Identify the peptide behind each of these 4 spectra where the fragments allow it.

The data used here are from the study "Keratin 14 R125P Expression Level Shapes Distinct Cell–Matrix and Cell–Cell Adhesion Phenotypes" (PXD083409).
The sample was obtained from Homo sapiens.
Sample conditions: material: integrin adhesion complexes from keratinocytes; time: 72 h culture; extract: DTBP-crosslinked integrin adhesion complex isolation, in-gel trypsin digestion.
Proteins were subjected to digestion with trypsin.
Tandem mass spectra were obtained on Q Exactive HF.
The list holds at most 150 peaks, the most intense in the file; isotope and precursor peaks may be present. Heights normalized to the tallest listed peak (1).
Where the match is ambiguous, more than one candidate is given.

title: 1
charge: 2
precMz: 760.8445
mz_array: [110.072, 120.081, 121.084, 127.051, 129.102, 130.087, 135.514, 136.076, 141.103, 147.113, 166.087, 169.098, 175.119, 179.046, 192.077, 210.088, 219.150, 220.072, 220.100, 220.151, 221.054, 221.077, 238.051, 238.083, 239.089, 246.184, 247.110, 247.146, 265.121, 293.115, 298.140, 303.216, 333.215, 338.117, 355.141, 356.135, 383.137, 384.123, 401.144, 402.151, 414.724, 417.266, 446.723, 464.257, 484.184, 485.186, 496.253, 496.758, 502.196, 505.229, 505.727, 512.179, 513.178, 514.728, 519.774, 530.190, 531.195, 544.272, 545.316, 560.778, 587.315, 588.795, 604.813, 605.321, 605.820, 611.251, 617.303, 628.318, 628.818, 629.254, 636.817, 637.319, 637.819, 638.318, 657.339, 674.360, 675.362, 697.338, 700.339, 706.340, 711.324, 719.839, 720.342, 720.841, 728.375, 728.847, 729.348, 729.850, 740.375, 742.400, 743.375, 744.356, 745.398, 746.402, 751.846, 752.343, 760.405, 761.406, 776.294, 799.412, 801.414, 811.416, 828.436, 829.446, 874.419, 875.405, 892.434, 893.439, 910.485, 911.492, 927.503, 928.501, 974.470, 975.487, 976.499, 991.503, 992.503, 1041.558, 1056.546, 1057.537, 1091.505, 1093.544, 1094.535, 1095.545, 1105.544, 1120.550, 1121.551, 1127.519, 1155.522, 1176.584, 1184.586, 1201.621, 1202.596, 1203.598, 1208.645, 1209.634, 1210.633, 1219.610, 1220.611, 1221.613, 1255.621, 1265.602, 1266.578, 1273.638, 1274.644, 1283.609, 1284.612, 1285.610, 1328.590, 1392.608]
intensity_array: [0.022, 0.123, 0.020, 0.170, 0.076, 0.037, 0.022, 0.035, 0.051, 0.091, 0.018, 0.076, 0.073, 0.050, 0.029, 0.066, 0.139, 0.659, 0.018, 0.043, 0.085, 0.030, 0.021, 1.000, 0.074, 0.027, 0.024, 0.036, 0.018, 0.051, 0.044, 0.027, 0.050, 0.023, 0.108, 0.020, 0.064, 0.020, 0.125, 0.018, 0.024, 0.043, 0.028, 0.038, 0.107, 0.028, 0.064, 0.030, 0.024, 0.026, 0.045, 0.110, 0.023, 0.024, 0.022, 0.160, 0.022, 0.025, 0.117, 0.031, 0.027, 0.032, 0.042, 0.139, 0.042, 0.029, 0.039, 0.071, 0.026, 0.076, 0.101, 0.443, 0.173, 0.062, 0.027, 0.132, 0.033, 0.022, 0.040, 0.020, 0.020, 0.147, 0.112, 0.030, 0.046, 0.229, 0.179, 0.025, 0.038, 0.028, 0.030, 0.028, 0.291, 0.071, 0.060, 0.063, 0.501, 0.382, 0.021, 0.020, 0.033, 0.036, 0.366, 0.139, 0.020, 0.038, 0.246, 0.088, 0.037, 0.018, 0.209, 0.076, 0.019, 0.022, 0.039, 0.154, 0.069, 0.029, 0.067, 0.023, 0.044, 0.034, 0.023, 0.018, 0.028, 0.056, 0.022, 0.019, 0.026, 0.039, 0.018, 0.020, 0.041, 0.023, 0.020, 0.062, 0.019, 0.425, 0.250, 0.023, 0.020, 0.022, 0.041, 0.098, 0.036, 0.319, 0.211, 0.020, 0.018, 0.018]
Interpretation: not identified

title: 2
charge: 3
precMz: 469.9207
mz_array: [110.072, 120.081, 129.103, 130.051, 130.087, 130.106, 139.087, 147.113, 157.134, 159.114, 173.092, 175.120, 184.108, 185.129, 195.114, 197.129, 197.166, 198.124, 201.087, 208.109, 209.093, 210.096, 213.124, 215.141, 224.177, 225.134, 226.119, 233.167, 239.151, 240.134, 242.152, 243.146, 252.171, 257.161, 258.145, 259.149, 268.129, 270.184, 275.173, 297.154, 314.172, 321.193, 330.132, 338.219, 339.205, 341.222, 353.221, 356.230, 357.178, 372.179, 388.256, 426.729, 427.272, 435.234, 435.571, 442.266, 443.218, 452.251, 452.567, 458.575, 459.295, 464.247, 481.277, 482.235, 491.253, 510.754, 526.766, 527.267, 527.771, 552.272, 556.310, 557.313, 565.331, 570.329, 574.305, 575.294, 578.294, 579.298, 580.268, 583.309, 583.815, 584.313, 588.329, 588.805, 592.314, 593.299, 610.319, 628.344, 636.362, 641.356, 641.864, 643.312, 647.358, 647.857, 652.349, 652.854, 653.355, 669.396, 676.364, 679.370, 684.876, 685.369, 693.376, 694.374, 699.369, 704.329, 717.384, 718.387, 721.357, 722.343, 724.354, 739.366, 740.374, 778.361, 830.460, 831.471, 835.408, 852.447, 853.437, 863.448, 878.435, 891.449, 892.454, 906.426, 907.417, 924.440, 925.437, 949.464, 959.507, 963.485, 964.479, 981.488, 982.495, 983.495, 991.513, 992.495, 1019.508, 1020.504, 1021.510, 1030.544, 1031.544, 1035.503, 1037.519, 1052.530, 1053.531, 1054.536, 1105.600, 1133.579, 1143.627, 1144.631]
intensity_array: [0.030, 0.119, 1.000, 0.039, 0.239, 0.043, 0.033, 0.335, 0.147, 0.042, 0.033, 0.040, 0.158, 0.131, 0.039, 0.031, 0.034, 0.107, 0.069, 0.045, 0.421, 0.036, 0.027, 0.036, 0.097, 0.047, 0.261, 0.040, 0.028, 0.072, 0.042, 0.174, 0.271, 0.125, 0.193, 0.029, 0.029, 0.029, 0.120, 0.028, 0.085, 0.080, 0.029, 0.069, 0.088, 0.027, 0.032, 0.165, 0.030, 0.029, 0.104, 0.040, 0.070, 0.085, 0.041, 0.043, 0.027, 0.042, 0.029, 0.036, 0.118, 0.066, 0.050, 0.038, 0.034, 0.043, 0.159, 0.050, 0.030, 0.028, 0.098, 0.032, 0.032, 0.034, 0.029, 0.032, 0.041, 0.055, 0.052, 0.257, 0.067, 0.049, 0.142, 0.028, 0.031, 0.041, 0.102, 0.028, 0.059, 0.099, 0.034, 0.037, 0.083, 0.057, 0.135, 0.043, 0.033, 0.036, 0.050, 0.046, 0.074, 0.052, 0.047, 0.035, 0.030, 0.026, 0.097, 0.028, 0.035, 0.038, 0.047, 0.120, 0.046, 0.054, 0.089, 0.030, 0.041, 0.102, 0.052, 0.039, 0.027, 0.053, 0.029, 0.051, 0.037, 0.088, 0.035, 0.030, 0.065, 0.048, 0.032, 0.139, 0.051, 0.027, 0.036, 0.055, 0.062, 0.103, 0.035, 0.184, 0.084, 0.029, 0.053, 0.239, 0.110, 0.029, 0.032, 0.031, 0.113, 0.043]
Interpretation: NKLAELEEALQK, carrying a sodium ion in place of a proton (+21.982 Da) at an undetermined site (good)
Matched peaks:
mz,ion
147.113,y1
275.173,y2
388.256,y3
459.295,y4
588.329,y5
739.366,y6
852.447,y7
426.729,y7^2
981.488,y8
491.253,y8^2
1052.530,y9
526.766,y9^2
583.309,y10^2
647.358,y11^2
243.146,b2
356.230,b3
427.272,b4
556.310,b5
669.396,b6
949.464,b8
1020.504,b9
510.754,b9^2
1133.579,b10
129.103,y1-H2O
130.087,y1-NH3
257.161,y2-H2O
258.145,y2-NH3
442.266,y4-NH3
570.329,y5-H2O
721.357,y6-H2O
722.343,y6-NH3
835.408,y7-NH3
963.485,y8-H2O
1035.503,y9-NH3
574.305,y10-H2O^2
225.134,b2-H2O
226.119,b2-NH3
338.219,b3-H2O
339.205,b3-NH3
464.247,precursor-NH3^3
157.134,LA-CO internal
173.092,AE-CO internal
185.129,LA internal
201.087,AE internal
242.152,LQ internal
314.172,LAE internal
130.106,y1-H2O 13C
259.149,y2-NH3 13C
527.267,y9^2 13C
527.771,y9^2 13C2
557.313,b5 13C
583.815,y10^2 13C
584.313,y10^2 13C2
647.857,y11^2 13C
740.374,y6 13C
982.495,y8 13C
983.495,y8 13C2
1021.510,b9 13C
1053.531,y9 13C
1054.536,y9 13C2

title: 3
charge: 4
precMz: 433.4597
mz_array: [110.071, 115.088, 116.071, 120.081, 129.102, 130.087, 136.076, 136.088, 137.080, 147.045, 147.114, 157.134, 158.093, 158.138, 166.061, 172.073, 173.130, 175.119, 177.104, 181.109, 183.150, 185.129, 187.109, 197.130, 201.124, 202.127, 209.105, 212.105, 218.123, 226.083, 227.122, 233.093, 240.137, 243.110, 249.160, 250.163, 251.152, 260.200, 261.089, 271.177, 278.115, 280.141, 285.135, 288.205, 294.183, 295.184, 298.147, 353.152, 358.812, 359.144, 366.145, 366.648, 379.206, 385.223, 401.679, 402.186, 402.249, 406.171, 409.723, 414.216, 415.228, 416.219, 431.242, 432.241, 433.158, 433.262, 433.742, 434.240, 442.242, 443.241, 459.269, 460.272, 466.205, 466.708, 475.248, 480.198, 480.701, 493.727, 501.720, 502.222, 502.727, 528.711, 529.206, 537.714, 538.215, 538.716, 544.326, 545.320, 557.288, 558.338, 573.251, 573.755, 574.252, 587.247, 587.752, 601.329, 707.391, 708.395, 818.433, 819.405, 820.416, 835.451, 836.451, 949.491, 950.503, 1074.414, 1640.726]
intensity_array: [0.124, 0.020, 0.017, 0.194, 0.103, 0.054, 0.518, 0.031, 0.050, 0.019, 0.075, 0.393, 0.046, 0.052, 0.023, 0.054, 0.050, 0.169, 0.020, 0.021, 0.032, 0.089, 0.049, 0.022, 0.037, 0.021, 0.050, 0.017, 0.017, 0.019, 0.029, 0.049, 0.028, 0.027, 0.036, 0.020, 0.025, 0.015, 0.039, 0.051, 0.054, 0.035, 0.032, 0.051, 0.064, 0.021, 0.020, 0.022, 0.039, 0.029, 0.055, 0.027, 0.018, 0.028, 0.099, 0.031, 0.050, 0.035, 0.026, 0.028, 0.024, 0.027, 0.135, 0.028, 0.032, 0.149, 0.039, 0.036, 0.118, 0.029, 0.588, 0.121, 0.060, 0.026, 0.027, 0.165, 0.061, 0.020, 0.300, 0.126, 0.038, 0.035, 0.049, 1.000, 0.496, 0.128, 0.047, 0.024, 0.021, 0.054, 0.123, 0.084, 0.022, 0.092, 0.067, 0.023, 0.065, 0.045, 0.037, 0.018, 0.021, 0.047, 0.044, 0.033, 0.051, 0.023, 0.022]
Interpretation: AHAVEGQVEDVVGNLR plus a calcium ion in place of two protons (+37.947 Da), site not determined (good)
Matched peaks:
mz,ion
175.119,y1
288.205,y2
402.249,y3
459.269,y4
558.338,y5
209.105,b2
280.141,b3
379.206,b4
366.145,b7^2
480.198,b9^2
1074.414,b10
537.714,b10^2
587.247,b11^2
158.093,y1-NH3
271.177,y2-NH3
385.223,y3-NH3
442.242,y4-NH3
528.711,b10-H2O^2
529.206,b10-NH3^2
181.109,a2
172.073,GN internal
110.071,imm. H
366.648,b7^2 13C
443.241,y4-NH3 13C
460.272,y4 13C
480.701,b9^2 13C
538.215,b10^2 13C
538.716,b10^2 13C2
587.752,b11^2 13C

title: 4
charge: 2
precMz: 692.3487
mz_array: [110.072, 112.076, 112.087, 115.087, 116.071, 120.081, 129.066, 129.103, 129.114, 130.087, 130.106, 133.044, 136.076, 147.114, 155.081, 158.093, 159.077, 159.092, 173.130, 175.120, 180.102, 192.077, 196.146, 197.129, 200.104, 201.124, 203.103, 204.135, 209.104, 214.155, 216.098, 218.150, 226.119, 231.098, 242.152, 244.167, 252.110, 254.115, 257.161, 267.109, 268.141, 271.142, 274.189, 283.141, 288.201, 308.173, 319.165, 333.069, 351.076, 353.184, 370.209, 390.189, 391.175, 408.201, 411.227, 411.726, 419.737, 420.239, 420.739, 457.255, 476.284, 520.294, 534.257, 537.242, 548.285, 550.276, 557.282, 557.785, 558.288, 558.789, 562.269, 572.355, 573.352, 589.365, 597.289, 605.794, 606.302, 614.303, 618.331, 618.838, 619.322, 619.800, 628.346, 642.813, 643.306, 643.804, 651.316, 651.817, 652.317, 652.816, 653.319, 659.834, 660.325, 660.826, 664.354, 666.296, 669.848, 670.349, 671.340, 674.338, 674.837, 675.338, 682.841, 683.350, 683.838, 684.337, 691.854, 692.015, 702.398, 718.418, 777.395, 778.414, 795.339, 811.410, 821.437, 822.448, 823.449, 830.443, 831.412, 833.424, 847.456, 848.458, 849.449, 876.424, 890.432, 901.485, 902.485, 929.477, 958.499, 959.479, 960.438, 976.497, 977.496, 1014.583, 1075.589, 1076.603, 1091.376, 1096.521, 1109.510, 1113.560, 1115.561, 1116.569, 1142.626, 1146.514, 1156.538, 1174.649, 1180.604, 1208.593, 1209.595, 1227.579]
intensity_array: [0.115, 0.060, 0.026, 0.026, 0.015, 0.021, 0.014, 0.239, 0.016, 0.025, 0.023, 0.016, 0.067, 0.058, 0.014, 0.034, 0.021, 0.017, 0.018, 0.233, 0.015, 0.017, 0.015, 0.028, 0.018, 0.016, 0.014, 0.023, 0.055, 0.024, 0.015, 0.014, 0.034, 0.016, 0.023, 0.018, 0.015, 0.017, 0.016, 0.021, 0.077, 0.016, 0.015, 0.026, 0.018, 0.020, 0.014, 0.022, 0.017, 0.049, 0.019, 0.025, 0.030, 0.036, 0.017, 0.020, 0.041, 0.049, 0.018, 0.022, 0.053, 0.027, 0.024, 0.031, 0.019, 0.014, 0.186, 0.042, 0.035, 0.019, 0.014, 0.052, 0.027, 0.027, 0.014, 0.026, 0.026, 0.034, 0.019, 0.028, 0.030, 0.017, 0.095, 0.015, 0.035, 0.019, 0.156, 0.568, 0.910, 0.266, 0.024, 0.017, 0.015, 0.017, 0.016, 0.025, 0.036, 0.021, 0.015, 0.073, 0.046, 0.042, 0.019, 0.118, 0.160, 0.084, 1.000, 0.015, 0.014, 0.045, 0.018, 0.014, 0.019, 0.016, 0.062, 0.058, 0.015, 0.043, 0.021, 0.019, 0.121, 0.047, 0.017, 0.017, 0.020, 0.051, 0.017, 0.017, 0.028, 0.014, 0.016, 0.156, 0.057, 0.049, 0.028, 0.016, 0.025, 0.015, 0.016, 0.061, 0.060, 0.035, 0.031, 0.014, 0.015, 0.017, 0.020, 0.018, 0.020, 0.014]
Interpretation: K[Formyl]NHEEEISTLR (good)
Calculated mass: 1382.6790 Da
Matched peaks:
mz,ion
175.120,y1
288.201,y2
476.284,y4
589.365,y5
718.418,y6
847.456,y7
976.497,y8
1113.560,y9
557.282,y9^2
614.303,y10^2
271.142,b2
408.201,b3
537.242,b4
666.296,b5
795.339,b6
1209.595,b10
158.093,y1-NH3
958.499,y8-H2O
959.479,y8-NH3
1096.521,y9-NH3
548.285,y9-H2O^2
605.794,y10-NH3^2
254.115,b2-NH3
390.189,b3-H2O
391.175,b3-NH3
129.103,a1
683.350,precursor-H2O^2
683.838,precursor-NH3^2
110.072,imm. H
112.087,imm. R-NH3
129.114,imm. R
130.106,a1 13C
557.785,y9^2 13C
558.288,y9^2 13C2
558.789,y9^2 13C3
684.337,precursor-NH3^2 13C
848.458,y7 13C
977.496,y8 13C